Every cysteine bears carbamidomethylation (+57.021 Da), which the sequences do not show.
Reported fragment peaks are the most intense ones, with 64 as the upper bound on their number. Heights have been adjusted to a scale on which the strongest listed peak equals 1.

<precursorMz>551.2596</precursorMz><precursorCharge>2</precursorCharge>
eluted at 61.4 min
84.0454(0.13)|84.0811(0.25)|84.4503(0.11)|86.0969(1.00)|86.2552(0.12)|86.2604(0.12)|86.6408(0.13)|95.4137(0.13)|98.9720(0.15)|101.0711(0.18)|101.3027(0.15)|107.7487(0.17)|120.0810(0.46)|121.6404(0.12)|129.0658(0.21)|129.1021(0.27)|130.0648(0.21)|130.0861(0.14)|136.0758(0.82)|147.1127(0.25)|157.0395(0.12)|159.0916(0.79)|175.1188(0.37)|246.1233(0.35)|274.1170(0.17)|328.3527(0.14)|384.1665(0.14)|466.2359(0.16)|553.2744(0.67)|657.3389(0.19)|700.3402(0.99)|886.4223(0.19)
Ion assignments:
  700.3402 y_6
  159.0916 immonium W
  553.2744 y_5
  120.0810 immonium F
  175.1188 y_1
  246.1233 int SW-CO
  129.0658 b_2
  886.4223 y_7
  101.0711 a_2
  274.1170 int SW
  466.2359 y_4
  384.1665 b_4-H2O
Shortlist: {"GASWFSSFGR": "near certain"}
PTMs: none | Theoretical neutral mass: 1100.5039 Da | Share of listed intensity explained: 50% | Bonds covered: 6 of 9 | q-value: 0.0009 | From protein: NADH dehydrogenase [ubiquinone] flavoprotein 1, mitochondrial (ASPBRDRAFT_43883, A0A1L9UHB0) | Protein positions: 272-281 | Measured neutral mass: 1100.505 Da | Stretches of unproven order: G1-A2, S7-G9

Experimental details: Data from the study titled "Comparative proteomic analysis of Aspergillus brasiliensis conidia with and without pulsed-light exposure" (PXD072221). Organism(s): Aspergillus brasiliensis CBS 101740. Conditions of this sample: strain: CBS 101740; material: conidia; treatment: pulsed light; dose: 1.24 J/cm2. Digested with trypsin. Instrument of acquisition: Q Exactive HF.